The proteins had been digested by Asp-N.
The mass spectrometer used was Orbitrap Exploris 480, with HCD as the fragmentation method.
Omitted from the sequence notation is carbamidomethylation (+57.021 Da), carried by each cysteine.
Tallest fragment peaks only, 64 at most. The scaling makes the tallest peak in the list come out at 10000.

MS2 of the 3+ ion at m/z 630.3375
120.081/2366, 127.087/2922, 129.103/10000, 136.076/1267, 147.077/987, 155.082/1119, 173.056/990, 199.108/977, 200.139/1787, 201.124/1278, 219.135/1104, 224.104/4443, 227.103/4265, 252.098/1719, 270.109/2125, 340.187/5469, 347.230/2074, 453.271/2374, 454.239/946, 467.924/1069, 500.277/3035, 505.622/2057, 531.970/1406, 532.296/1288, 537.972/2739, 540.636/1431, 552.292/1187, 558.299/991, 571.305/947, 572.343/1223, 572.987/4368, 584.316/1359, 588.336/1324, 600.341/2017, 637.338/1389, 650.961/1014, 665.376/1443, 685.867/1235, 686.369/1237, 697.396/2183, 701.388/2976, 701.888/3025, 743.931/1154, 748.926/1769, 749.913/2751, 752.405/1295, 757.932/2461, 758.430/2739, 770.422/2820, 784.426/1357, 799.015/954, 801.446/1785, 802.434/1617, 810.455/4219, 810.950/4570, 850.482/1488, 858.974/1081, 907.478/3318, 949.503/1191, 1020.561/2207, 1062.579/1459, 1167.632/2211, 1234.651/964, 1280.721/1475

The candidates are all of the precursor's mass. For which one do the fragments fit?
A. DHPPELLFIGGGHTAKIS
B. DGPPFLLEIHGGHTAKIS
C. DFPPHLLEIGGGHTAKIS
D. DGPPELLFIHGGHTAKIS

Which one? D, DGPPELLFIHGGHTAKIS.

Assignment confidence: confident, 99%
Explained peaks: F immonium at 120.08 | b2 at 173.06 | y2-18 at 201.12 | y2 at 219.14 | b3-18 at 252.10 | b3 at 270.11 | internal PEL at 340.19 | y3 at 347.23 | internal PELL at 453.27 | y9^2 at 454.24 | y15^3 at 540.64 | y16^3 at 572.99 | y11^2 at 584.32 | internal PELLF at 600.34 | y13^2 at 697.40 | y8-18 at 752.41 | y8 at 770.42 | y15-18^2 at 801.45 | y15^2 at 810.46 | y15^2 M+1 at 810.95 | y16^2 at 858.97 | y9 at 907.48 | y10 at 1020.56 | y11 at 1167.63 | y12 at 1280.72